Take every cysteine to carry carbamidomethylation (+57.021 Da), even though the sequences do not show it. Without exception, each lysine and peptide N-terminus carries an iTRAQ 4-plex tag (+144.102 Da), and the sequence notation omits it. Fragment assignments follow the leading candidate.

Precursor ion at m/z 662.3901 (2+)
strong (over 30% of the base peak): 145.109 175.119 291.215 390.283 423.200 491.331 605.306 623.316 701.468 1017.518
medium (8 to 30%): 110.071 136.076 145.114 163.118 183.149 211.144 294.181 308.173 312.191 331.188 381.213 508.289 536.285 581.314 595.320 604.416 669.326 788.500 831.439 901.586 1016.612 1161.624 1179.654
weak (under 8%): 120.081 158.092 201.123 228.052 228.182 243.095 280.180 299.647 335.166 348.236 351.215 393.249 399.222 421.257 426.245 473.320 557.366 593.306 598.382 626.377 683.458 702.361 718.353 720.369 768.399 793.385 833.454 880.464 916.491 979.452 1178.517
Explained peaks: 291.215: y1 | 390.283: y2 | 491.331: y3 | 604.416: y4 | 701.468: y5 | 788.500: y6 | 901.586: y7 | 1016.612: y8 | 308.173: b1 | 423.200: b2 | 536.285: b3 | 623.316: b4 | 720.369: b5 | 833.454: b6 | 473.320: y3-H2O | 683.458: y5-H2O | 605.306: b4-H2O | 702.361: b5-H2O | 916.491: b7-H2O | 280.180: a1 | 508.289: a3 | 595.320: a4 | 183.149: int. PI-CO | 201.123: int. LS | 211.144: int. PI | 294.181: int. PIT-H2O | 312.191: int. PIT | 399.222: int. SPIT | 136.076: immonium Y | 145.109: whole tag
ID: YDLSPITVK 99%
Calculated mass: 1322.7689 Da; Mass error: -2.5 ppm; Matched intensity: 68%; Backbone bonds with an ion: 8 of 8; From protein: Endoplasmic reticulum-Golgi intermediate compartment protein 1 (Ergic1, Q9DC16); Taxon: Mus musculus; Precursor neutral mass: 1322.766 Da

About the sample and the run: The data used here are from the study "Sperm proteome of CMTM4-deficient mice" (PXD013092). Material from Mus musculus was analysed. Peptides were generated by digestion with trypsin. Instrument: Q Exactive.